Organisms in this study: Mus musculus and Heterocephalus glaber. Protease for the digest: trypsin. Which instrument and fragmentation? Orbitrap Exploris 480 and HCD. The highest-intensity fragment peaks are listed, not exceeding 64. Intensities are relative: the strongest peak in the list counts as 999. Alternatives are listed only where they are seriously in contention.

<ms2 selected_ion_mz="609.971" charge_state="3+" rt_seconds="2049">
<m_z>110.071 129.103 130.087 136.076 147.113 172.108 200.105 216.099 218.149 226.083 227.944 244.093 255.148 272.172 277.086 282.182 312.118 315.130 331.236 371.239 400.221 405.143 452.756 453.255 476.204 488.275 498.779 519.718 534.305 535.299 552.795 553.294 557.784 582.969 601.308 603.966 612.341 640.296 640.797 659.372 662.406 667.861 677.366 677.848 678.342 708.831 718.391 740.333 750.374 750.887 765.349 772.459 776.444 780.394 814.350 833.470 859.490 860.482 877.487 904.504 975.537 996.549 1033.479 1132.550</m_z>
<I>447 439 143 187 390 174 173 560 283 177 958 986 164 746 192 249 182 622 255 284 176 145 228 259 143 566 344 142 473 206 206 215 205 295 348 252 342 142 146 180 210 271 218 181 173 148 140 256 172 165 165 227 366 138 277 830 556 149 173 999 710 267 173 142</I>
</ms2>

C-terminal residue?
Lysine (K)

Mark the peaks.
{"147.113": "y1", "218.149": "y2", "331.236": "y3", "659.372": "y6", "772.459": "y7", "859.490": "y8", "996.549": "y9", "498.779": "y9(2+)", "612.341": "y12(2+)", "750.374": "y14(2+)", "200.105": "b2", "129.103": "y1-18", "130.087": "y1-17", "667.861": "y13-18(2+)", "312.118": "b3-17", "814.350": "b8-18", "476.204": "b9-18(2+)", "519.718": "b10-18(2+)", "640.296": "b12-18(2+)", "740.333": "b14-18(2+)", "172.108": "a2", "603.966": "precursor-18(3+)", "400.221": "internal SIQA", "405.143": "internal M[Oxidation]EGA", "110.071": "imm. H", "640.797": "b12-18(2+) iso1"}

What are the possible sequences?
{"QAEM[Oxidation]EGAVHSIQAELAK": 0.99}

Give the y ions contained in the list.
y1, y2, y3, y6, y7, y8, y9, y12 and y14.

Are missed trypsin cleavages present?
None.

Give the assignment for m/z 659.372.
The peak at m/z 659.372 is y6: the last 6 residues (QAELAK), charge 1+.

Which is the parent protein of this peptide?
Polymerase I and transcript release factor (Cavin1, A0AAX6PT09, Heterocephalus glaber), residues 80 to 96; the same sequence is also encoded elsewhere (other genes: 1).